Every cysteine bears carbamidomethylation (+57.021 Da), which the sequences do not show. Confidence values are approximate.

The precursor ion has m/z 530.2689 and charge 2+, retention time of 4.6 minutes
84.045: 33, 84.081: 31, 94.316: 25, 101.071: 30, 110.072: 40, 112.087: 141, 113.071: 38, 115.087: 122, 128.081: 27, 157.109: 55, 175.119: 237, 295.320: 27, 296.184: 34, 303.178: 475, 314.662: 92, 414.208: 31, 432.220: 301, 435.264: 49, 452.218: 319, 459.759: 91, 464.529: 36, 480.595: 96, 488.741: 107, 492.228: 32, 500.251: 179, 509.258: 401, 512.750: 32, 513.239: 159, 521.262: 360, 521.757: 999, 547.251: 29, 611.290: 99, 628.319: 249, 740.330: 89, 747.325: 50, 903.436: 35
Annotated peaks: y1+ at 175.119; y2+ at 303.178; y3+ at 432.220; y4+ at 547.251; y6+ at 747.325; y7+ at 903.436; y7++ at 452.218; b5+ at 628.319; b5++ at 314.662; y1-H2O+ at 157.109; y3-H2O+ at 414.208; b2-NH3+ at 296.184; b5-NH3+ at 611.290; b6-NH3+ at 740.330; parent-H2O++ at 521.262; parent-NH3++ at 521.757; imm E-H2O at 84.045; imm Q at 101.071; imm R-NH3 at 112.087
Top candidate: RRAEDEQR
Reliability: 99%
Molecular formula: C40H70N18O16 | Calculated mass: 1058.5217 Da | Explained intensity: 71% | Bonds covered: 6 of 7 | Residues the ladder does not order: A3-E4

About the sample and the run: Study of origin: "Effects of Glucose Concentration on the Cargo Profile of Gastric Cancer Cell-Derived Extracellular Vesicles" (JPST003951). Species sampled: Mus musculus. Experimental condition: strain: GAN-KP gastric cancer cells; material: extracellular vesicles from conditioned medium. The digestion used trypsin. Source instrument: Q Exactive.